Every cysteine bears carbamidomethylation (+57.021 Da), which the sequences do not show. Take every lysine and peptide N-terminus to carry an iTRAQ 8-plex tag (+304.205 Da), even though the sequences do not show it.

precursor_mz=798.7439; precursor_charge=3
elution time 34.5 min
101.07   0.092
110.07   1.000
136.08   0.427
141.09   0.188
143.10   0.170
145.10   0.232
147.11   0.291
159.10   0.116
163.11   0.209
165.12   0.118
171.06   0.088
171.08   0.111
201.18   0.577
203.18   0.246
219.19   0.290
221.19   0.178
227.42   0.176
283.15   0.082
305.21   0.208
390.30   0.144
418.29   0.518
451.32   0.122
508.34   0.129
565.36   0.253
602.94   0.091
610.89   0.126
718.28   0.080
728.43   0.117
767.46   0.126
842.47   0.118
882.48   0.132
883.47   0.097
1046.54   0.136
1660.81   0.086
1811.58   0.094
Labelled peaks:
101.07	Q immonium
110.07	H immonium
136.08	Y immonium
390.30	a1
418.29	b1
451.32	y1
508.34	y2
565.36	b2
728.43	b3
767.46	y5
842.47	b4
882.48	y6
Best match: IFYNQQNHYDGTTGK [0.99]
Modified residues: only the fixed ones | Mass error: -5.3 ppm | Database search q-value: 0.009 | Precursor neutral mass: 2393.210 Da | Order not shown by the fragments: Q5-Y9, G11-T13

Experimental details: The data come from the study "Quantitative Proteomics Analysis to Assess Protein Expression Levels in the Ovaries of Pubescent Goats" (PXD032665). The sample was sourced from Capra hircus. Recorded for this sample: strain: Anhui white goat; material: ovary; itraq mix: prepubertal and pubertal ovaries. Cleaved with trypsin. The measurements were made on Q Exactive HF.